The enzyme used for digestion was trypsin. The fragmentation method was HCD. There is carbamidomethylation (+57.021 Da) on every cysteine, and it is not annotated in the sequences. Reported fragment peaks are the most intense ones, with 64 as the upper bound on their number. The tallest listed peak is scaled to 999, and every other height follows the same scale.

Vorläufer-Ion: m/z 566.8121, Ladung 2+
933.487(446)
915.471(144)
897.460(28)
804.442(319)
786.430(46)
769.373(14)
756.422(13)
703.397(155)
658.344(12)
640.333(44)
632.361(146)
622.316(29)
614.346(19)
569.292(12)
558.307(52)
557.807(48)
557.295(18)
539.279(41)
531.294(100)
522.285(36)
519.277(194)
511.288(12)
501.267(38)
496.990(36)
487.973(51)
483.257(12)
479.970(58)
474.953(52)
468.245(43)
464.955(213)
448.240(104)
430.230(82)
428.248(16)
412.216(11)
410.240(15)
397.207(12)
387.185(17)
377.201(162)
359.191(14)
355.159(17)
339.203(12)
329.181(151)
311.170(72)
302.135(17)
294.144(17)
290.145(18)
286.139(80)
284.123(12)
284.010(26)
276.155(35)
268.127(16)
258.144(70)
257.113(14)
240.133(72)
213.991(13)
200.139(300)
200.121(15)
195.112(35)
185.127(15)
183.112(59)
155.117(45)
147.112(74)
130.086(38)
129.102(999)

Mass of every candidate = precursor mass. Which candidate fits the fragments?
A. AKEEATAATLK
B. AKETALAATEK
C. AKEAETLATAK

Selected: B, AKETALAATEK. Matched b and y fragment ions: 6 for A, 16 for B and 7 for C.

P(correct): 0.99
Fragment matches: 129.102 (y1-H2O), 130.086 (y1-NH3), 147.112 (y1), 183.112 (b2-NH3), 185.127 (internal-AL), 200.139 (b2), 258.144 (y2-H2O), 276.155 (y2), 284.123 (internal-ETA-H2O), 302.135 (internal-ETA), 311.170 (b3-H2O), 329.181 (b3), 359.191 (y3-H2O), 377.201 (y3), 412.216 (b4-H2O), 430.230 (b4), 448.240 (y4), 483.257 (b5-H2O), 501.267 (b5), 519.277 (y5), 522.285 (y10-H2O^2), 531.294 (y10^2), 557.807 (p-H2O^2), 558.307 (p-H2O^2 isotope), 614.346 (b6), 632.361 (y6), 703.397 (y7), 756.422 (b8), 786.430 (y8-H2O), 804.442 (y8), 915.471 (y9-H2O), 933.487 (y9)